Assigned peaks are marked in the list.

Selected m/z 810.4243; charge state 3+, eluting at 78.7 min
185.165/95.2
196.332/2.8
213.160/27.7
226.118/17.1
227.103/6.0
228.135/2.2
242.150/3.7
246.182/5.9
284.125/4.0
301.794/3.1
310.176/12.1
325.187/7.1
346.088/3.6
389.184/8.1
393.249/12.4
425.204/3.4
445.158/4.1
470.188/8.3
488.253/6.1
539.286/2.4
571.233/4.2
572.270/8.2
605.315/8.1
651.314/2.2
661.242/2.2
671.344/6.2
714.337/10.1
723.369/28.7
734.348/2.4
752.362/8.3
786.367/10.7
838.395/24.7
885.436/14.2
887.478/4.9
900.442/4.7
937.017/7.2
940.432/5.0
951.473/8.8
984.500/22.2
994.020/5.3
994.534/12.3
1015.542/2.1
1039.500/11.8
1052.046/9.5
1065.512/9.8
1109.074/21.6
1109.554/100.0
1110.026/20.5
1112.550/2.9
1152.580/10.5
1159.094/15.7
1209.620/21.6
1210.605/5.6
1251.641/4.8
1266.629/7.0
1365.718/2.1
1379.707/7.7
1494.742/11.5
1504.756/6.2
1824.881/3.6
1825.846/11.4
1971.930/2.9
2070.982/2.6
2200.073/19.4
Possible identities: not identified
Precursor neutral mass: 2428.251 Da

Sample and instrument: The biological source of the sample is Sordaria macrospora. The sample: strain: R19027 (wild type); genotype: wild type; genome: PRJNA391581; material: mycelium; time: 7 days; medium: BMM liquid medium; method: trypsin digestion, pH 8. The proteins were cleaved with trypsin.